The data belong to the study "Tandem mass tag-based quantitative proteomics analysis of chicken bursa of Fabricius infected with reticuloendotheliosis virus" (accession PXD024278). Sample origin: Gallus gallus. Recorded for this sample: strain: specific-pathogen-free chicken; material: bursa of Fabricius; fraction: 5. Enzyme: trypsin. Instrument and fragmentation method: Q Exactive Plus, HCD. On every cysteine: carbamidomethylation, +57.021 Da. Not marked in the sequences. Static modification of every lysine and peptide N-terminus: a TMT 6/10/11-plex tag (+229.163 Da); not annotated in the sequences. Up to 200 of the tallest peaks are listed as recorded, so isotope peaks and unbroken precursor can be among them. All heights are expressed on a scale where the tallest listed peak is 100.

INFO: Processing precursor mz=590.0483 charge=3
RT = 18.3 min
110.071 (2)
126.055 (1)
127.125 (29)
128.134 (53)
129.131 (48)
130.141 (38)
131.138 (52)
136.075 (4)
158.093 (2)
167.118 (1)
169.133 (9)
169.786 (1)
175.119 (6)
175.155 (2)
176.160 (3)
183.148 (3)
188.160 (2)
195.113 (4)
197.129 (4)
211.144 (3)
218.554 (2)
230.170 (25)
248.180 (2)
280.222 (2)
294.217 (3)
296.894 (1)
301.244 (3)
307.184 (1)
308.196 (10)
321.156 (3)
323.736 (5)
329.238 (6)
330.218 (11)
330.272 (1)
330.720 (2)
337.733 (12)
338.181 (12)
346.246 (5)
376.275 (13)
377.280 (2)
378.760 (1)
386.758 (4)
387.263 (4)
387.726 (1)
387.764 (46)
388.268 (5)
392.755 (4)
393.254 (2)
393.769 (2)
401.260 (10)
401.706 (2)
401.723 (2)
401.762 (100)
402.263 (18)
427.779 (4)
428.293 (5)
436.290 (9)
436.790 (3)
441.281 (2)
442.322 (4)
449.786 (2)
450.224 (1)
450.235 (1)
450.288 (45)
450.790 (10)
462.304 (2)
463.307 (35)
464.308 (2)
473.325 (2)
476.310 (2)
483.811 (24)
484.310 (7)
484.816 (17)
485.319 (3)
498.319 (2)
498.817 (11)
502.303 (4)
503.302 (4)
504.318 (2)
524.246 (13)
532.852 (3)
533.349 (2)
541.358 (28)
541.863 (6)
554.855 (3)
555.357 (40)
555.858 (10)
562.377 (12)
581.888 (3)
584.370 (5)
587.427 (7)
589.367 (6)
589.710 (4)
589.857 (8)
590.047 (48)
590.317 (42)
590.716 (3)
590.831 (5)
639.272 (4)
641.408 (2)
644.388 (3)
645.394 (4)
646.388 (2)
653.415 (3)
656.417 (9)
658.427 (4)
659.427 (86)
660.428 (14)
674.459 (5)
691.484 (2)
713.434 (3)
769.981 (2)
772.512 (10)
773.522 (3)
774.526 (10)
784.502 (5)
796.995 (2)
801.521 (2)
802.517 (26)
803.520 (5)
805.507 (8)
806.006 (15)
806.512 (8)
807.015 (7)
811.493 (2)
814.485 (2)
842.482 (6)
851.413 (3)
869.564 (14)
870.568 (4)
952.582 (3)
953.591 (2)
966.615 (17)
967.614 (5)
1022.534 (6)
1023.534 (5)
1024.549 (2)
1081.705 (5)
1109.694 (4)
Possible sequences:
- KSQPPLPVSK: confident
Mods: only the fixed ones
Elemental formula: C73[13C]12H145N16[15N]3O20
Bonds covered: 9 of 9
Measured neutral mass: 1767.123 Da
Ions assigned: 401.762: b3^2; 659.427: y4; 128.134: reporter ion; 131.138: reporter ion; 129.131: reporter ion; 590.047: precursor^3; 450.288: b4^2; 555.357: b6^2; 130.141: reporter ion; 463.307: y2; 127.125: reporter ion; 802.517: b3; 230.170: whole tag; 483.811: y7^2; 402.263: b3^2 13C; 966.615: y7; 660.428: y4 13C; 869.564: y6; 376.275: y1; 562.377: y3; 337.733: b2^2; 498.817: b5^2; 330.218: y4^2; 555.858: b6^2 13C; 450.790: b4^2 13C; 772.512: y5; 774.526: a3; 308.196: int. PPL; 169.133: int. PV-CO; 587.427: b1; 484.310: y7^2 13C; 584.370: precursor-NH3^3; 674.459: b2; 803.520: b3 13C; 784.502: b3-H2O; 967.614: y7 13C; 197.129: int. PV; 386.758: y5^2; 392.755: b3-H2O^2; 870.568: y6 13C; 195.113: int. PP; 183.148: int. PL-CO; 211.144: int. PL; 653.415: b8^2; 294.217: b1^2; 464.308: y2 13C; 504.318: int. PPLPV; 441.281: b4-H2O^2; 330.720: y4^2 13C; 393.254: b3-H2O^2 13C; 377.280: y1 13C; 167.118: int. PP-CO